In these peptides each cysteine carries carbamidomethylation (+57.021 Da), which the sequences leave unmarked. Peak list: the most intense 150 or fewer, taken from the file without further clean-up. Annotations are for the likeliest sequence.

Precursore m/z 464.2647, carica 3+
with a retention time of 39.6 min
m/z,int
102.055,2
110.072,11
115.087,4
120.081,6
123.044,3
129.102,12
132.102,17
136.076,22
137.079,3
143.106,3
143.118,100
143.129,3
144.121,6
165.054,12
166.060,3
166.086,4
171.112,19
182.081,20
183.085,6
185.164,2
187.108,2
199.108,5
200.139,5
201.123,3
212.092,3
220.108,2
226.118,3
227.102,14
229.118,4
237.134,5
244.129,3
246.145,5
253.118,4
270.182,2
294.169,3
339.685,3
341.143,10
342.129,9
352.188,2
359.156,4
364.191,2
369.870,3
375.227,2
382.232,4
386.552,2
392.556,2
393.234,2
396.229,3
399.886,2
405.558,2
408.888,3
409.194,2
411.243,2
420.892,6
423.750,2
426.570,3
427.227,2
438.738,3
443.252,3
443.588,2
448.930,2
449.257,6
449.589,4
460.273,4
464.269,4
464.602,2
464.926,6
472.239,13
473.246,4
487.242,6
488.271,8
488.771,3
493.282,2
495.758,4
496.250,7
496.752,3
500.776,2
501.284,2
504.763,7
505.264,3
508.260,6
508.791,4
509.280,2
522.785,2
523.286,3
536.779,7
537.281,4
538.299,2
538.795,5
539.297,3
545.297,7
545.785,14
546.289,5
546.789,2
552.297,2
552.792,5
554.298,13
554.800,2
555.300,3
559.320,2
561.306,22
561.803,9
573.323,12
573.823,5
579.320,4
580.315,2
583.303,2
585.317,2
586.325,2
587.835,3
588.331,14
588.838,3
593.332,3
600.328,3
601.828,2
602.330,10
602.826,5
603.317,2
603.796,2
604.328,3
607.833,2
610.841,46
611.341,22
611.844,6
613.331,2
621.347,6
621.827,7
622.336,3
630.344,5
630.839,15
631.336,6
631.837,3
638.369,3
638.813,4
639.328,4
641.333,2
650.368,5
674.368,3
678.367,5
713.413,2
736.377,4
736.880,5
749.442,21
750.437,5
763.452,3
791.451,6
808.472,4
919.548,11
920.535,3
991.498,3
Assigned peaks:
132.102: y1
246.145: y2
472.239: y4
600.328: y5
713.413: y6
561.306: y9++
610.841: y10++
171.112: b2
270.182: b3
678.367: b6
339.685: b6++
791.451: b7
396.229: b7++
919.548: b8
460.273: b8++
573.323: b10++
630.344: b11++
229.118: y2-NH3
583.303: y5-NH3
552.297: y9-H2O++
552.792: y9-NH3++
601.828: y10-H2O++
602.330: y10-NH3++
621.347: b11-H2O++
621.827: b11-NH3++
143.118: a2
650.368: a6
763.452: a7
199.108: internal PE-CO
227.102: internal PE
237.134: internal VH
294.169: internal HR
341.143: internal PEN
393.234: internal VHR
409.194: internal HRD
508.260: internal VHRD
102.055: imm. E
110.072: imm. H
144.121: a2 13C
473.246: y4 13C
561.803: y9++ 13C
573.823: b10++ 13C
611.341: y10++ 13C
611.844: y10++ 13C2
Candidate peptides:
- GIVHRDLKPENL, 99%
Modified residues: none
Calculated monoisotopic mass: 1389.7728 Da
Explained intensity: 48%
Bonds covered: 7 of 11
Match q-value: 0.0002
Measured neutral mass: 1389.772 Da
Order not shown by the fragments: G1-I2, H4-D6, P9-E10

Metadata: The sample was taken from Homo sapiens. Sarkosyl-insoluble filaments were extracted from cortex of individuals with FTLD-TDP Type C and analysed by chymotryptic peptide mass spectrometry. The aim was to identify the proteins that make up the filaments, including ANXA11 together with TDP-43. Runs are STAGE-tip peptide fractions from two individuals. Experimental condition: material: prefrontal cortex, sarkosyl-insoluble filament extract; clinical group: FTLD-TDP type C; extract: sarkosyl-insoluble, chymotrypsin digest; fraction: 3. Digestion enzyme: chymotrypsin. Mass spectrometer Q Exactive Plus, fragmentation HCD.